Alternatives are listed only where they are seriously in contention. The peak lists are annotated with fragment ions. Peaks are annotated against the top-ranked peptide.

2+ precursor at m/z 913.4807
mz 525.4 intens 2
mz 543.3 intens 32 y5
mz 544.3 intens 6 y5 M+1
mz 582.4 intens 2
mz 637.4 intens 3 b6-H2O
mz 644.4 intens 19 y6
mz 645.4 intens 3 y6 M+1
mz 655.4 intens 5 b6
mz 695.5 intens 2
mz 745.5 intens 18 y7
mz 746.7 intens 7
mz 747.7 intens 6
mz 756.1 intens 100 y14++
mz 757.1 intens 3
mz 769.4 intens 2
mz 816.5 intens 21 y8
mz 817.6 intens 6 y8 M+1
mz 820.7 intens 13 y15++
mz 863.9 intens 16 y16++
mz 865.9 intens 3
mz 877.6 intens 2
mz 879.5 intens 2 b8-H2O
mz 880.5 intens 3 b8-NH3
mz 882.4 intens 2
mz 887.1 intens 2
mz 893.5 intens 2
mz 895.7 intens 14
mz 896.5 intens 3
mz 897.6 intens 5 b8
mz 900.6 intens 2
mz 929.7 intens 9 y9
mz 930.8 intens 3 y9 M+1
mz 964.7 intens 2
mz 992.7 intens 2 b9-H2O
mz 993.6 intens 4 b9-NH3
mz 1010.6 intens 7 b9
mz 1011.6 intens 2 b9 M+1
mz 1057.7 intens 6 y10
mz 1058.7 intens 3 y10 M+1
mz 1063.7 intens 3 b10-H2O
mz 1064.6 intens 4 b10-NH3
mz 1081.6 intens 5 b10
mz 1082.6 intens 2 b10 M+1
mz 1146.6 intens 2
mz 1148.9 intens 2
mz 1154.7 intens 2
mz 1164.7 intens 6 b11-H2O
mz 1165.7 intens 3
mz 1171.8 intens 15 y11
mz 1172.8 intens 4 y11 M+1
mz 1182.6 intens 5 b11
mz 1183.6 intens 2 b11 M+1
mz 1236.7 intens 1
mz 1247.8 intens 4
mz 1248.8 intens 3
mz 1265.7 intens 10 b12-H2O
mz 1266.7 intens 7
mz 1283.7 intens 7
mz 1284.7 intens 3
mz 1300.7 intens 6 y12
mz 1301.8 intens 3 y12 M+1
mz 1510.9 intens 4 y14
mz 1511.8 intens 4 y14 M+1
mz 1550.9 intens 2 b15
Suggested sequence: VSEPLENQLATTPGIEK (0.99)
Chemical formula: C79H132N20O29; Precursor error: -0.0 ppm; Intensity explained: 81%; Bonds covered: 12 of 16; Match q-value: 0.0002; Observed mass: 1824.947 Da; Residues the ladder does not order: P4-L5, P13-I15, E16-K17

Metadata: Experimental condition: run type: fraction series; organism: Methanosaeta and Candidatus Velamenicoccus archaeovorus (enrichment culture); material: cells; medium: methanogenic medium with limonene as carbon source; extract: 10 000 S pellet (10kS cells); fraction: gel slice 01. The proteins had been digested by trypsin. Acquired on LTQ Orbitrap Velos with CID. Fragment m/z values are accurate only to about 0.5.